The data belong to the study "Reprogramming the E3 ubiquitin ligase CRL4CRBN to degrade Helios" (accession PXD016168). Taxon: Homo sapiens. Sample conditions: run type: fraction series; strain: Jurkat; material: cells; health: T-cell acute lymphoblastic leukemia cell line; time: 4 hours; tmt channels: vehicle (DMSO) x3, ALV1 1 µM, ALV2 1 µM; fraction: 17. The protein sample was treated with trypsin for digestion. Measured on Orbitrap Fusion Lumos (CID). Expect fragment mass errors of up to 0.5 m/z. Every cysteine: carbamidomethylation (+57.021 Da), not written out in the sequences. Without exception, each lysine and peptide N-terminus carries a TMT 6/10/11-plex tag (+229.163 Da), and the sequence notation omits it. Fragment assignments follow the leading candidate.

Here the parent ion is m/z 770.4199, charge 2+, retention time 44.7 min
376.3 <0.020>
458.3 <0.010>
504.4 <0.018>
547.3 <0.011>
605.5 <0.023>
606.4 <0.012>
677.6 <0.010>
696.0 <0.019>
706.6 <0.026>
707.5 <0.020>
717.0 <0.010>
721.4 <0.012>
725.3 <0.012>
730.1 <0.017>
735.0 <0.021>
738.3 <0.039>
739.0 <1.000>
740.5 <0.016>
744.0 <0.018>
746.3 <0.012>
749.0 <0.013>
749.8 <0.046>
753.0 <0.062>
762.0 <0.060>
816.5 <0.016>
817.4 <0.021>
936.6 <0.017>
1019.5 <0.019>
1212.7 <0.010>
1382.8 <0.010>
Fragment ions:
605.5  b3
606.4  b3 iso1
Putative peptide: VEM(+15.99)EELTSK
P(correct): 90%
Also possible: none close
PTMs: oxidation on M3
Error: -1.0 ppm
Matched intensity: 2%
Backbone bonds with an ion: 1 of 8
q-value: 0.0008
Protein's organism: Homo sapiens
Residues whose order the peaks leave open: V1-M3, E4-K9